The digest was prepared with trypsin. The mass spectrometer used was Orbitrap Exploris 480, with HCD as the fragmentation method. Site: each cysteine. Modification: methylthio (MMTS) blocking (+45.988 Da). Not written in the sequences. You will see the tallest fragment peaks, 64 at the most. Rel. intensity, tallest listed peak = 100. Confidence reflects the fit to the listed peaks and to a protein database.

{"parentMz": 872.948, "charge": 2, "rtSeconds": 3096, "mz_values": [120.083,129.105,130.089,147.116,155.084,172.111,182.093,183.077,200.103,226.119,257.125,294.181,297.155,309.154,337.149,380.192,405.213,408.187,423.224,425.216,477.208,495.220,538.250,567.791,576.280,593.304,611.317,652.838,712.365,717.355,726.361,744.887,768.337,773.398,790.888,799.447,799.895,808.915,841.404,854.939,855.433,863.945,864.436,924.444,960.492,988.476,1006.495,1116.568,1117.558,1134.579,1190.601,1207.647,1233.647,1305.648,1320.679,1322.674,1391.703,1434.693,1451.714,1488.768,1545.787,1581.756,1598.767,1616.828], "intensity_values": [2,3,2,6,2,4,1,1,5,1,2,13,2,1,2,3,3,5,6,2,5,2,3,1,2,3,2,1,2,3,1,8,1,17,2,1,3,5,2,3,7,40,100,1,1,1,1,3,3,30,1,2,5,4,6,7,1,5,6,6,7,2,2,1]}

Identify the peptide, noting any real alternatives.
QAGPASVPLRTEDEFK
P(correct): 0.99

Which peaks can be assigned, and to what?
  120.083 Imm-F
  130.089 y1-NH3
  147.116 y1
  172.111 a2
  182.093 b2-H2O
  183.077 b2-NH3
  200.103 b2
  226.119 internal AGP
  257.125 b3
  294.181 y2
  297.155 internal AGPA
  337.149 b4-NH3
  405.213 y3-H2O
  408.187 b5-NH3
  423.224 y3
  425.216 b5
  495.220 b6-NH3
  538.250 y4
  567.791 y9^2+
  593.304 b7-H2O
  611.317 b7
  652.838 b13-H2O^2+
  712.365 internal PLRTED
  717.355 b14-H2O^2+
  726.361 b14^2+
  744.887 y13^2+
  768.337 y6
  773.398 y14^2+
  790.888 b15-H2O^2+
  799.895 b15^2+
  808.915 y15^2+
  863.945 parent-H2O^2+
  864.436 parent-NH3^2+
  924.444 y7
  1116.568 y9-H2O
  1117.558 y9-NH3
  1134.579 y9
  1190.601 b12-NH3
  1207.647 b12
  1233.647 y10
  1305.648 b13-NH3
  1320.679 y11
  1322.674 b13
  1391.703 y12
  1434.693 b14-NH3
  1451.714 b14
  1488.768 y13
  1545.787 y14
  1581.756 b15-NH3
  1598.767 b15
  1616.828 y15

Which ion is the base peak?
Identity of m/z 864.436: parent-NH3^2+ - the whole peptide after loss of ammonia.

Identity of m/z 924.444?
m/z 924.444 corresponds to y7, i.e. the last 7 residues (RTEDEFK), charge 1+.